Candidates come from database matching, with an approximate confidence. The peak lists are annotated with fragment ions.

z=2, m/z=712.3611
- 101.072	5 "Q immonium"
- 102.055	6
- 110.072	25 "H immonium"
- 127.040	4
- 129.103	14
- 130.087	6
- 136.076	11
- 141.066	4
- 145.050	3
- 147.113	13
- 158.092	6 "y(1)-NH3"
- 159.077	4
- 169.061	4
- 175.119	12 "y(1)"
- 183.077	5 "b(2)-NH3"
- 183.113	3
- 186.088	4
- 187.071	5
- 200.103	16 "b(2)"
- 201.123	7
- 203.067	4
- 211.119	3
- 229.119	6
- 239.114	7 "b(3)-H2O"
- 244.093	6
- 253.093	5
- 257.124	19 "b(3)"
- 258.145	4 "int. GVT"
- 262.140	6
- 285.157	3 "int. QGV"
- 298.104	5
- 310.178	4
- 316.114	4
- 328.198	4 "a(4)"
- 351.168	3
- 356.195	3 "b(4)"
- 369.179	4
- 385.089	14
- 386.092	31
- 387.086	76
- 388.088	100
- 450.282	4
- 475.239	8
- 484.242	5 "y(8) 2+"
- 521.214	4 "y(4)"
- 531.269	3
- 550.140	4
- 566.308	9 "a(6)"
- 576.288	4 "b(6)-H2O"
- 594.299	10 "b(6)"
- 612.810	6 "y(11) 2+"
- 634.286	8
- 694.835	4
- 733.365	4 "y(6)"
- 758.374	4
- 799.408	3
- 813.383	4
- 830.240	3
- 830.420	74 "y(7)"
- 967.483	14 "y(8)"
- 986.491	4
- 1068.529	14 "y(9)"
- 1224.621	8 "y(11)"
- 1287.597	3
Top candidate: AQGVTHPVLAN[Deamidated]C[Carbamidomethyl]R
Confidence in the match: 80%
Next best: none of these 20%
Precursor neutral mass: 1422.708 Da

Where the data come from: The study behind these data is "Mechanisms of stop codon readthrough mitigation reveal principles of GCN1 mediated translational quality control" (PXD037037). The study's record names Caenorhabditis elegans and Homo sapiens. Cleavage enzyme: trypsin. MS instrument: Q Exactive HF | fragmentation: HCD.